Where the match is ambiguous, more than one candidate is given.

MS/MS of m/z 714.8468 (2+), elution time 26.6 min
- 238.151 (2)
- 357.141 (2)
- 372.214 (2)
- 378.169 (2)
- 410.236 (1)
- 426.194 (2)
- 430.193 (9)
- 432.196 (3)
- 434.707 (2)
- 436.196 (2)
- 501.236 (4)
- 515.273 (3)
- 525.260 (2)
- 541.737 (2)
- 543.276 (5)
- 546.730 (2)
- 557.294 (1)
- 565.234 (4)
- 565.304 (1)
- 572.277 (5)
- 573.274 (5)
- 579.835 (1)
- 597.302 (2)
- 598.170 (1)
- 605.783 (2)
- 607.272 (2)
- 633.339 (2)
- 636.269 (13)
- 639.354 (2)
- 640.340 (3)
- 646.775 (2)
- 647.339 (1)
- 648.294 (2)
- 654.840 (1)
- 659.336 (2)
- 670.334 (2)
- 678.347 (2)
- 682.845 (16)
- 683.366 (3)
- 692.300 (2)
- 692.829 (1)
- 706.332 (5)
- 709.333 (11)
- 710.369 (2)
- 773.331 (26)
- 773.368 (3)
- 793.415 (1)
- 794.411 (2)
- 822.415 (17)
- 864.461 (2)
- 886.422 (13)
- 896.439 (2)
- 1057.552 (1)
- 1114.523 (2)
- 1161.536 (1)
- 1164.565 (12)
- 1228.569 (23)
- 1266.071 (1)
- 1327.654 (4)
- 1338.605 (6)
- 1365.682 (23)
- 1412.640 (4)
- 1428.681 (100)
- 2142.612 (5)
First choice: TVNDIIHAENM[+15.9949]R, 99%
Mods: oxidation on M11 | Elemental formula: C58H97N19O21S | Precursor mass error: -2.6 ppm | Matched intensity: 72% | Bonds covered: 9 of 11 | From protein: Moesin a (msna, A0A8D0DC85) | Residues: 580-591 | Order taken from the database: N10-R12
Interpreted peaks: y6-H2O^2+ at 378.17, b4 at 430.19, y7-H2O^2+ at 434.71, y3 at 436.20, y4-CH4SO at 501.24, b5-H2O at 525.26, b5 at 543.28, y4 at 565.23, y5-CH4SO at 572.28, y10-H2O^2+ at 605.78, y5 at 636.27, precursor-CH4SO^2+ at 682.85, precursor-NH3^2+ at 706.33, y6-CH4SO at 709.33, y6 at 773.33, b7 at 793.42, y7-CH4SO at 822.42, b8 at 864.46, y7 at 886.42, y9 at 1114.52, y10-CH4SO at 1164.57, y10 at 1228.57, y11 at 1327.65, precursor at 1428.68

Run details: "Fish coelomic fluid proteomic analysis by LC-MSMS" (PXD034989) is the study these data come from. Whole fluids stacked on NuPAGE gel and in-gel trypsin digested; HPLC fractions digested in solution. nanoLC on Aurora C18 column with 120 min (fluids) or 40 min (fractions) gradient, timsTOF Pro PASEF DDA. The enzyme used for digestion was trypsin. Data acquired on timsTOF Pro.